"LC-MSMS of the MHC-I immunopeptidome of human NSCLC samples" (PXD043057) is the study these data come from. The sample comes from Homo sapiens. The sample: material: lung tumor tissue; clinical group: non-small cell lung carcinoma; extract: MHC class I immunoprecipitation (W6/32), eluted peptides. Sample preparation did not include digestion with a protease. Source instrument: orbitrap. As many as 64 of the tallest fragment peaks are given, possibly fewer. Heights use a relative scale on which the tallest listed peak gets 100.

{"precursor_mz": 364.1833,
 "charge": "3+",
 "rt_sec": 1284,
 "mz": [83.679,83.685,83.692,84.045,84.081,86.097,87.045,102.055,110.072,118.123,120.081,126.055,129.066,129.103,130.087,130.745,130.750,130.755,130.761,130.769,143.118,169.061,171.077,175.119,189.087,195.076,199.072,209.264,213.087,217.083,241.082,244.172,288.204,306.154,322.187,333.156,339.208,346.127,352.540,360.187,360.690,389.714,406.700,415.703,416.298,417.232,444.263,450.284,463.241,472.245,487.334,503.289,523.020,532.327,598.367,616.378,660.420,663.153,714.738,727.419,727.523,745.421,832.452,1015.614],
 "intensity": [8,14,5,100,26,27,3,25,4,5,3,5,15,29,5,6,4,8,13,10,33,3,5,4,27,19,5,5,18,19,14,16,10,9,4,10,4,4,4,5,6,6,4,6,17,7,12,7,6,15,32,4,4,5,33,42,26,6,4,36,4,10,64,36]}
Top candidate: EESEEAKRL
Estimated probability: 0.99
Error: -2.0 ppm
Intensity explained: 51%
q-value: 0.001
Organism: Homo sapiens
Precursor neutral mass: 1089.528 Da
Assigned peaks: {"84.045": "imm E-H2O", "84.081": "imm K-NH3", "86.097": "imm L/I", "102.055": "a(1)+", "241.082": "b(2)-H2O+", "244.172": "y(4)++", "288.204": "y(2)+", "346.127": "b(3)+", "416.298": "y(3)+", "472.245": "y(8)-H2O++", "487.334": "y(4)+", "598.367": "y(5)-H2O+", "616.378": "y(5)+", "727.419": "y(6)-H2O+", "745.421": "y(6)+", "832.452": "y(7)+"}